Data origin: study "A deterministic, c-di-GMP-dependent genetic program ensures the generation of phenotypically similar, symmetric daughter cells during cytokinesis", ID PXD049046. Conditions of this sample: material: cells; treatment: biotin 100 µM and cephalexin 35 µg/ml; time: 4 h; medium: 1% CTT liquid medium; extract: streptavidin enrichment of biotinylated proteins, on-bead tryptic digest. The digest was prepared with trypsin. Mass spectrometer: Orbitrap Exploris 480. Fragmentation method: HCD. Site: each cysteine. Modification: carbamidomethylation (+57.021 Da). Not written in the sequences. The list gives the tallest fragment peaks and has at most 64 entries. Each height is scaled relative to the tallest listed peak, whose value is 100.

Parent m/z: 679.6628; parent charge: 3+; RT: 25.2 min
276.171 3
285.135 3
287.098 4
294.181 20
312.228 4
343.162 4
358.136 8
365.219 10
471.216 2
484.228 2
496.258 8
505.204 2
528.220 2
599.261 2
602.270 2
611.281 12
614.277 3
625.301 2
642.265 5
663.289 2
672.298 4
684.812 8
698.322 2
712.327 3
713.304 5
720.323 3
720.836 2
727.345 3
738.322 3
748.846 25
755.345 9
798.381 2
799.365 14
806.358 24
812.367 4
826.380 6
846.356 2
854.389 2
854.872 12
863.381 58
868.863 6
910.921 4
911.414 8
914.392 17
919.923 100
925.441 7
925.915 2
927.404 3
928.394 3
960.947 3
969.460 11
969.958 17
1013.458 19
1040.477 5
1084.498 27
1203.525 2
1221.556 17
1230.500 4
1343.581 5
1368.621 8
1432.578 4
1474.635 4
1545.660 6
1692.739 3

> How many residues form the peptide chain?
Residue count: 19.

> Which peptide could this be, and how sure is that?
VVINDGAFHAVDSSEMAFK [0.99]

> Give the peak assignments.
276.171: y(2)-H2O+
285.135: FH internal
287.098: NDG internal
294.181: y(2)+
312.228: b(3)+
343.162: IND internal
358.136: NDGA internal
365.219: y(3)+
496.258: y(4)+
602.270: y(11)-H2O++
611.281: y(11)++
625.301: y(5)+
684.812: y(12)++
712.327: y(6)+
748.846: y(14)++
799.365: y(7)+
806.358: y(15)++
854.872: y(16)-NH3++
863.381: y(16)++
910.921: y(17)-H2O++
911.414: y(17)-NH3++
914.392: y(8)+
919.923: y(17)++
960.947: y(18)-NH3++
969.460: y(18)++
969.958: y(18)++ 13C
1013.458: y(9)+
1084.498: y(10)+
1221.556: y(11)+
1368.621: y(12)+

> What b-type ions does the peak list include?
b3.

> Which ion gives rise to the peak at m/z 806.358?
The peak at m/z 806.358 comes from y(15)++, that is, the last 15 residues (DGAFHAVDSSEMAFK), charge 2+.

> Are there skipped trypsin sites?
Zero.

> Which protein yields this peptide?
Elongation factor G 1 (fusA1, Q1D9P5), residues 566 to 584.